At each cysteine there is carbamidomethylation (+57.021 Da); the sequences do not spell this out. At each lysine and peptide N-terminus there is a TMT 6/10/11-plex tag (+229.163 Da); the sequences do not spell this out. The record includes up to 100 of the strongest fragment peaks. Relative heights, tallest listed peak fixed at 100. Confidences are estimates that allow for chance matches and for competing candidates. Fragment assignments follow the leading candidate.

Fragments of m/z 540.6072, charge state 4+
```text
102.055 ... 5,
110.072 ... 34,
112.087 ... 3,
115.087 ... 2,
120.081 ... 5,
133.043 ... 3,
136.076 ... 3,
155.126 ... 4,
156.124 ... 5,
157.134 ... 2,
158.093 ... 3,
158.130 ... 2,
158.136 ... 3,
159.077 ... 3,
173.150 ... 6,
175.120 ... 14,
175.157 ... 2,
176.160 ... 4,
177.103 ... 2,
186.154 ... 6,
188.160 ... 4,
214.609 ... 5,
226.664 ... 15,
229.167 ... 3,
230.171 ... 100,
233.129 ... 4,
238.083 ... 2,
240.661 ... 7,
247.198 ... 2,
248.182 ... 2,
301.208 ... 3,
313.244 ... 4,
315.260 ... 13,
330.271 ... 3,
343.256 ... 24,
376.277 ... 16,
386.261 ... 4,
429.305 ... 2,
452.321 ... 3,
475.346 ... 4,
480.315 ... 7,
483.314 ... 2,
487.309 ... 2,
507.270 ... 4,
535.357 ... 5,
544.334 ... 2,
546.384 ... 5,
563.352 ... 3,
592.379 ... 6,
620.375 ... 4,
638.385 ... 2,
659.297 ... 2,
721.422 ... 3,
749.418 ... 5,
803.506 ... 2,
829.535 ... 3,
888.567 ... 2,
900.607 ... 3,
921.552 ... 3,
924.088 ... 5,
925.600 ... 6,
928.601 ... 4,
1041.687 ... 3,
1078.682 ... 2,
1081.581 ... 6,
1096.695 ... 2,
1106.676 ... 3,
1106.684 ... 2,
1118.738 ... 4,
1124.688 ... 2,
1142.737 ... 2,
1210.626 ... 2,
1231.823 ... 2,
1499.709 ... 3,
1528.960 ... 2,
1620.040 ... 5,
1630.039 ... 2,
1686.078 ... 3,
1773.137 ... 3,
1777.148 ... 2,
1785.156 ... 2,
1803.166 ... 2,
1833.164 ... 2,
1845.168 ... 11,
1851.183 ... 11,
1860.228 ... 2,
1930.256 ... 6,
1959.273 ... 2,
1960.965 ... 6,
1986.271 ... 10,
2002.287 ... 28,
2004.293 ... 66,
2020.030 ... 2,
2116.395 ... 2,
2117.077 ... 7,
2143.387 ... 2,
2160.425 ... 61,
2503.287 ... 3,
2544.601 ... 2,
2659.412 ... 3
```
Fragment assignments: 376.277 = y1+ +K, 475.346 = y2+ +V, 546.384 = y3+ +A, 452.321 = y4++ +K, 1118.738 = y6+ +TN, 1231.823 = y7+ +I, 301.208 = b1+ +A, 829.535 = b4+ +NGK, 928.601 = b5+ +V, 1041.687 = b6+ +I, 1142.737 = b7+ +T, 563.352 = b7-NH3++, 620.375 = b8-NH3++, 900.607 = a5+, 230.171 = cleaved tag
Top candidate: ANGKVITNKAVK, 0.90
Elemental formula: C86[13C]16H179N21[15N]4O24 | Monoisotopic mass: 2158.3973 Da | Bonds covered: 9 of 11 | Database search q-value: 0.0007 | Observed mass: 2158.400 Da | Order not fixed by the main ion series: N2-K4

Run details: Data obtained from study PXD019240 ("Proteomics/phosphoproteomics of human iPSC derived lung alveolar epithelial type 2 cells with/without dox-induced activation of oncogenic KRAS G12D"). Species: Homo sapiens. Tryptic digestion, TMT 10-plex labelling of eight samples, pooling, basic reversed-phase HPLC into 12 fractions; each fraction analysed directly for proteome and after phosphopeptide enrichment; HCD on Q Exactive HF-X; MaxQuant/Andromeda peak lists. Proteins were digested with trypsin. The mass spectrometer used for acquisition was Q Exactive HF-X. Where isotope peaks gave a fragment's charge, it was converted to its singly charged m/z.